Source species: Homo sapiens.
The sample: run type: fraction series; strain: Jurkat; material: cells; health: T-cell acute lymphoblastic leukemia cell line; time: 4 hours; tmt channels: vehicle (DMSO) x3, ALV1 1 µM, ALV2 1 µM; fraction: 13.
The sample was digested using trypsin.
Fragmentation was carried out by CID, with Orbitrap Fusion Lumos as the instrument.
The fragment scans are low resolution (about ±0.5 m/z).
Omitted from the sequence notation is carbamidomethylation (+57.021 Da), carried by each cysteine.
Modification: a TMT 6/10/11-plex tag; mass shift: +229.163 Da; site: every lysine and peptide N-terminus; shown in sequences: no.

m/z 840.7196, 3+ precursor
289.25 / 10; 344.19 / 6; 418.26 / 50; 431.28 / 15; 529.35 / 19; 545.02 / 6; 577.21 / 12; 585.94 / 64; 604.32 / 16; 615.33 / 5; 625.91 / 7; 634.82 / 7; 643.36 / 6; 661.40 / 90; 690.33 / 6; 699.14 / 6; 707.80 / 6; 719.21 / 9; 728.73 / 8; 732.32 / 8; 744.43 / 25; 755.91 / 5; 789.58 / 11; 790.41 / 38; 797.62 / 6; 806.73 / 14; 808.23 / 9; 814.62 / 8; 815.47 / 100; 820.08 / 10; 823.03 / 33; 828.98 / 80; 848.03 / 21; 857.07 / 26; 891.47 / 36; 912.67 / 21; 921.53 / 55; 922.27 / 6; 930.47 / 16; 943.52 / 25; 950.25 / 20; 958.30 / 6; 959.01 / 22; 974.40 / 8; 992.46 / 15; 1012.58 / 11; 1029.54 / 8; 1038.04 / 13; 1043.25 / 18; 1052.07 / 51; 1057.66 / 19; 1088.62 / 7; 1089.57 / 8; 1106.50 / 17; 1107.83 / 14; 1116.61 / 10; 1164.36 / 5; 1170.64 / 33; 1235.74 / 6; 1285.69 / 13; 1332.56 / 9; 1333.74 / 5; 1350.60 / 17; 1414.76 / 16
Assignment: NSPSEAQNLDENTTEGWENR (0.99)
Modifications: only the fixed ones
Elemental formula: C100[13C]4H159N30[15N]O42
Mass error: +0.2 ppm
Taxon: Homo sapiens
Observed mass: 2519.137 Da
Residues the ladder does not order: P3-S4, A6-Q7, N19-R20
Fragment ions: 815.47 [b6 or b13^2], 661.40 [y5], 585.94 [b9^2], 921.53 [b15-18^2], 1052.07 [b17^2], 418.26 [y3], 790.41 [y6], 891.47 [y7], 1170.64 [b9], 857.07 [b14-18^2], 744.43 [b5], 943.52 [b7], 959.01 [b16^2], 950.25 [b16-18^2], 1057.66 [b8], 529.35 [b8^2], 1043.25 [b17-18^2], 1350.60 [y11], 1106.50 [y9], 1414.76 [b11], 604.32 [y4], 930.47 [b15^2], 992.46 [y8], 431.28 [b2], 1107.83 [b18-18^2], 1285.69 [b10], 789.58 [y13^2], 289.25 [y2], 1116.61 [b18^2], 1332.56 [y11-18], 732.32 [y12^2], 1029.54 [a8], 974.40 [y8-18], 1088.62 [y9-18], 1235.74 [y10], 344.19 [b1], 707.80 [b11^2], 615.33 [b4], 755.91 [b12-18^2], 1333.74 [y11-18+i]